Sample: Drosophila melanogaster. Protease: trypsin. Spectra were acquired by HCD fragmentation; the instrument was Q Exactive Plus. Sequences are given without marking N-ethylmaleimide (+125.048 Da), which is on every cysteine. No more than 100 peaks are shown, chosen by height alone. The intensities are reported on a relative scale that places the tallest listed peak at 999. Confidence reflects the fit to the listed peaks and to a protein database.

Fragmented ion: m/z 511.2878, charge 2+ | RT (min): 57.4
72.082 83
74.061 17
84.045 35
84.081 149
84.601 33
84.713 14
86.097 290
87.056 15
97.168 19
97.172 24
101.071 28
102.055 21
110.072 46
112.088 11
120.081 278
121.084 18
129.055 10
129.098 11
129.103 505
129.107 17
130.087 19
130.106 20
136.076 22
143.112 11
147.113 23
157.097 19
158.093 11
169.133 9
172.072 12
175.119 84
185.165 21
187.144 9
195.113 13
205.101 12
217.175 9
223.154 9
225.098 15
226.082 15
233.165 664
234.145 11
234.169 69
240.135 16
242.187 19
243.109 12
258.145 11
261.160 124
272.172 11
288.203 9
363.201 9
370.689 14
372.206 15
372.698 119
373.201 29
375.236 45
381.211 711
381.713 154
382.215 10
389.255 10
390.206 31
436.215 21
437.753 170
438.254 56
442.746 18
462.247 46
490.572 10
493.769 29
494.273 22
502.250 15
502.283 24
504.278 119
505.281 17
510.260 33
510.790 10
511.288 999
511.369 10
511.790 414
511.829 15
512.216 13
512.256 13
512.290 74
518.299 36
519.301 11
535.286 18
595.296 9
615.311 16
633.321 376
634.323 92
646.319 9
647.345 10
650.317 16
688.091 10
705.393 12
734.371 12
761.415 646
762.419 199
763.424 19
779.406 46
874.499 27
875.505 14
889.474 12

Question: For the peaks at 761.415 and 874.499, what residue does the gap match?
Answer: Peak-to-peak difference 113.084; matches leucine or isoleucine (L/I), residue mass 113.084.

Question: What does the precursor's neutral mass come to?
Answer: 1020.561 Da, the result of (m/z minus 1.00728) times 2.

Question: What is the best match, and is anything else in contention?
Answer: FIKEESLR (confident, 99%)

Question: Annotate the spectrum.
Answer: 175.12 (y1); 288.20 (y2); 375.24 (y3); 504.28 (y4); 633.32 (y5); 761.42 (y6); 381.21 (y6++); 874.50 (y7); 437.75 (y7++); 261.16 (b2); 389.26 (b3); 518.30 (b4); 647.35 (b5); 734.37 (b6); 158.09 (y1-NH3); 615.31 (y5-H2O); 372.21 (y6-H2O++); 372.70 (y6-NH3++); 233.17 (a2); 502.28 (p-H2O++); 511.29 (p++); 240.14 (int KE-H2O); 242.19 (int IK); 258.15 (int KE); 84.05 (E-H2O immonium); 84.08 (K-NH3 immonium); 86.10 (L/I immonium); 102.06 (E immonium); 112.09 (R-NH3 immonium); 120.08 (F immonium); 121.08 (F immonium iso1); 234.17 (a2 iso1); 373.20 (y6-NH3++ iso1); 381.71 (y6++ iso1); 382.22 (y6++ iso2); 438.25 (y7++ iso1); 505.28 (y4 iso1); 511.79 (p++ iso1); 519.30 (b4 iso1); 634.32 (y5 iso1); 762.42 (y6 iso1); 763.42 (y6 iso2); 875.51 (y7 iso1)

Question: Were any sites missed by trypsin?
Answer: 1, C-terminal to K3.

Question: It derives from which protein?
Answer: Eukaryotic translation initiation factor 3 subunit C (eIF3c, A1ZAX1), residues 748 to 755.

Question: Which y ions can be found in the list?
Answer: y1, y2, y3, y4, y5, y6 and y7.